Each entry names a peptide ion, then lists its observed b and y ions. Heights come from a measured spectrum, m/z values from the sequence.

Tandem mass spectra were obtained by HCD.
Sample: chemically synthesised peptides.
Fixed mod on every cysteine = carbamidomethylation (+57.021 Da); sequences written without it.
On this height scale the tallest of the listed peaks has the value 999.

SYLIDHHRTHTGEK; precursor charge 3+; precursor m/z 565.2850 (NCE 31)
147.113	35	y1
251.103	288	b2
276.155	5	y2
333.177	23	y3
364.187	86	b3
365.182	10	b6++
414.720	14	y7++
434.225	35	y4
477.271	5	b4
483.249	67	y8++
511.762	7	b8++
551.779	282	y9++
562.286	5	b9++
571.283	14	y5
592.298	6	b5
609.292	264	y10++
630.815	7	b10++
665.834	525	y11++
672.331	17	y6
709.850	9	b12++
722.376	999	y12++
729.357	8	b6
774.371	60	b13++
803.908	53	y13++
828.432	26	y7
965.491	34	y8

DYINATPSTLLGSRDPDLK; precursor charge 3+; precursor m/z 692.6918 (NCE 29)
147.113	170	y1
260.197	472	y2
279.098	791	b2
294.155	23	y5++
392.182	148	b3
472.277	563	y4
506.225	39	b4
577.262	106	b5
607.841	25	y11++
651.357	29	y12++
678.309	19	b6
699.883	999	y13++
743.405	33	y6
750.407	543	y14++
785.925	417	y15++
830.437	35	y7
842.947	970	y16++
887.458	160	y8
899.489	294	y17++
1000.542	100	y9
1113.626	30	y10
1398.759	99	y13

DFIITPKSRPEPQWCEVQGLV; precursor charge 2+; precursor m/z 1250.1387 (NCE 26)
263.103	328	b2
376.187	861	b3
416.250	165	y4
489.271	425	b4
590.318	481	b5
804.392	119	y7
955.483	916	y16++
992.983	308	b16++
1006.007	496	y17++
1042.517	483	b17++
1058.599	230	b9
1062.549	249	y18++
1106.546	765	b18++
1119.091	104	y19++
1135.057	341	b19++
1191.599	999	b20++
1192.625	566	y20++
1215.583	235	y10
1284.695	263	b11